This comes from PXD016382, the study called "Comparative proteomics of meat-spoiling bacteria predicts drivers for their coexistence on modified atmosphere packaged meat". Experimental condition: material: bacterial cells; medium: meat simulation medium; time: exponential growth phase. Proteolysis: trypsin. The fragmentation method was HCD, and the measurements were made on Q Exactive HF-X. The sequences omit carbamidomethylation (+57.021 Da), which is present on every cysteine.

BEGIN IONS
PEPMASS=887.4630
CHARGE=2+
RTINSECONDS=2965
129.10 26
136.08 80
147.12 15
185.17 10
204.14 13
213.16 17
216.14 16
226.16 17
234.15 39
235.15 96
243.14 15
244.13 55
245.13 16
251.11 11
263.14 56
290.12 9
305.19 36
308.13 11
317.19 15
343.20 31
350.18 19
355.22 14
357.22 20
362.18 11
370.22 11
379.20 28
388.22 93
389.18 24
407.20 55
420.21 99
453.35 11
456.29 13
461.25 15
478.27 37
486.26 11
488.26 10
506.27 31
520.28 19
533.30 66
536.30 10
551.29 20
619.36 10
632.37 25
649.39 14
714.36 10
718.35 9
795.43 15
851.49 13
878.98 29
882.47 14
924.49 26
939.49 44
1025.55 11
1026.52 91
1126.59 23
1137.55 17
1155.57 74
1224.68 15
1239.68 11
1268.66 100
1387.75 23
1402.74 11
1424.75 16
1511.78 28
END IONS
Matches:
- VYSGVLESGSYVLN(deam)ASK [99%]
PTMs: deamidation on N14
Elemental formula: C79H124N18O28
Explained intensity: 74%
Backbone bonds with an ion: 15 of 16
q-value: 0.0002
Peak assignments:
mz,ion
147.12,y1
234.15,y2
305.19,y3
420.21,y4
533.30,y5
632.37,y6
795.43,y7
882.47,y8
939.49,y9
1026.52,y10
1155.57,y11
1268.66,y12
1424.75,y14
1511.78,y15
263.14,b2
350.18,b3
407.20,b4
506.27,b5
619.36,b6
129.10,y1-18
216.14,y2-18
461.25,y9-18^2
1137.55,y11-18
245.13,b2-18
389.18,b4-18
488.26,b5-18
235.15,a2
379.20,a4
478.27,a5
185.17,internal VL-28
213.16,internal VL
243.14,internal LE
244.13,internal SGV
251.11,internal YS
290.12,internal YSG-18
308.13,internal YSG
357.22,internal SGVL
136.08,imm Y